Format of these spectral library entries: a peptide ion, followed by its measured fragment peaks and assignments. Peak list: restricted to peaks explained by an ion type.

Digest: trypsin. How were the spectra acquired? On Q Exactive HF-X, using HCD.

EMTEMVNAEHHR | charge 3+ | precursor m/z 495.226
-----
102.057[17.9] "a1";
104.054[15.1] "immonium M";
112.089[31.9] "immonium R-NH3";
157.111[67.4] "y1-H2O";
158.094[18.3] "y1-NH3";
175.121[100.0] "y1";
233.099[34.8] "a2";
312.182[27.3] "y2";
382.186[27.9] "y6^2";
431.724[22.9] "y7^2";
449.244[25.0] "y3";
497.245[52.6] "y8^2";
552.760[16.3] "y9-H2O^2";
561.764[18.8] "y9^2";
612.291[29.4] "y10^2";
649.324[22.2] "y5";
763.369[36.8] "y6";
862.438[17.0] "y7"
-----
Match confidence: 99%

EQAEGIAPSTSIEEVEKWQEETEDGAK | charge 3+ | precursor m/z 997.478
-----
102.057[7.7] "a1";
129.068[16.6] "GA internal";
129.104[5.3] "y1-H2O";
147.115[3.8] "y1";
187.074[3.6] "EG internal";
201.090[20.1] "AE internal";
240.101[47.5] "b2-H2O";
241.082[7.1] "b2-NH3";
258.112[60.3] "b2";
275.175[23.9] "y3";
311.139[46.7] "b3-H2O";
329.150[16.9] "b3";
371.197[7.5] "AEGI internal";
390.202[6.8] "y4";
440.184[14.1] "b4-H2O";
458.195[5.9] "b4";
497.205[31.8] "b5-H2O";
515.215[6.4] "b5";
600.306[6.2] "a6";
610.291[15.3] "b6-H2O";
620.297[6.3] "y6";
628.302[8.2] "b6";
681.329[6.0] "b7-H2O";
699.340[6.3] "b7";
749.342[4.6] "y7";
878.386[5.1] "y8";
1003.974[4.1] "y17^2";
1006.446[6.1] "y9";
1054.502[4.4] "y18^2";
1098.020[4.5] "y19^2";
1137.541[7.2] "y20-H2O^2";
1146.549[100.0] "y20^2";
1173.065[6.4] "y21-H2O^2";
1182.069[87.5] "y21^2";
1192.527[12.2] "y10";
1238.612[9.9] "y22^2";
1267.114[35.8] "y23^2";
1320.627[7.4] "y11";
1322.633[4.7] "y24-H2O^2";
1331.638[10.2] "y24^2";
1367.157[18.6] "y25^2";
1449.676[7.6] "y12"
-----
Match confidence: 99%